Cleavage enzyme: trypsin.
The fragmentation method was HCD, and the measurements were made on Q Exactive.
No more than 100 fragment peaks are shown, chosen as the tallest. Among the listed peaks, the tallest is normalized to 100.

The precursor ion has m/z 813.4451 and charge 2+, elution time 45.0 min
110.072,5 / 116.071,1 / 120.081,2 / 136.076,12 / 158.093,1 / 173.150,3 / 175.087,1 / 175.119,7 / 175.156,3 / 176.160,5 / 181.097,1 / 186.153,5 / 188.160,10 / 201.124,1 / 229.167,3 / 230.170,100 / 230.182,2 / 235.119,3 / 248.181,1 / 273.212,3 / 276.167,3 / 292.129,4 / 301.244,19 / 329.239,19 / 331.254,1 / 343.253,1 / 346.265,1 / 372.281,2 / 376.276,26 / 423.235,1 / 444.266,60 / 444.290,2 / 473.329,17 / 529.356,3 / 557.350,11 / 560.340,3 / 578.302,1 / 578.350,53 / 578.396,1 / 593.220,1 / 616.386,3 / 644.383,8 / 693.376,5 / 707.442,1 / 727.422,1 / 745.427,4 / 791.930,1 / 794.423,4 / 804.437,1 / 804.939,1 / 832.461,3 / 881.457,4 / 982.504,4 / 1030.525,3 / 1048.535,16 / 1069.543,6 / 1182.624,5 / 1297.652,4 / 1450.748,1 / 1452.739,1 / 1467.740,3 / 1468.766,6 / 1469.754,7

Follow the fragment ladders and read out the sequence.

Precursor at m/z 813.4451 and 2+, hence neutral mass 1624.876 Da.

y-ion ladder, read starting at the C-terminus, from H2O plus a proton (19.018):
y1 376.276: +357.258 = K(+229.16)
y 578.350: +202.074 = a gap (could be A + M, or D + S, in either order)
y 693.376: +115.026 = D
y 794.423: +101.047 = T
y 881.457: +87.034 = S
y 982.504: +101.047 = T
y 1069.543: +87.039 = S
y 1182.624: +113.081 = L/I
y 1297.652: +115.028 = D
Taking the last y ion from MH+ leaves 328.23 = V with the terminal +229.16

With a proton (1.007) as the starting point, the b ladder from the N-terminus reads:
b1 329.239: +328.232 = V with the terminal +229.16
b2 444.266: +115.027 = D
b3 557.350: +113.084 = L/I
b4 644.383: +87.033 = S
b5 745.427: +101.044 = T
b6 832.461: +87.034 = S
b8 1048.535: +216.074 = a gap (could be D + T, or E + S, in either order)
MH+ less water exceeds the last b ion by 559.34, corresponding to a gap that this step does not resolve

Combined: (+229.16)-VDLSTSTD(202.074 Da)K(+229.16). These steps give only the mass of each gap. Mass does not tell L from I, so L stands for either.

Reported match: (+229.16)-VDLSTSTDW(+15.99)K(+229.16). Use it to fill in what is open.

202.074 = W(+15.99) (calculated 202.074)
Peptide mass: 1624.871 Da (calculated).

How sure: probable, 90%
Annotation:
m/z 376.28: y1 +K(+229.16)
m/z 578.35: y2 +W(+15.99)
m/z 693.38: y3 +D
m/z 794.42: y4 +T
m/z 881.46: y5 +S
m/z 982.50: y6 +T
m/z 1069.54: y7 +S
m/z 1182.62: y8 +L
m/z 1297.65: y9 +D
m/z 329.24: b1 +(+229.16)-V
m/z 444.27: b2 +D
m/z 557.35: b3 +L
m/z 644.38: b4 +S
m/z 745.43: b5 +T
m/z 832.46: b6 +S
m/z 1048.54: b8 +TD
m/z 560.34: y2-H2O
m/z 727.42: b5-H2O
m/z 1030.53: b8-H2O
m/z 301.24: a1
m/z 529.36: a3
m/z 616.39: a4
m/z 804.44: precursor-H2O++
m/z 201.12: internal LS
m/z 230.17: cleaved tag
m/z 804.94: precursor-H2O++ iso1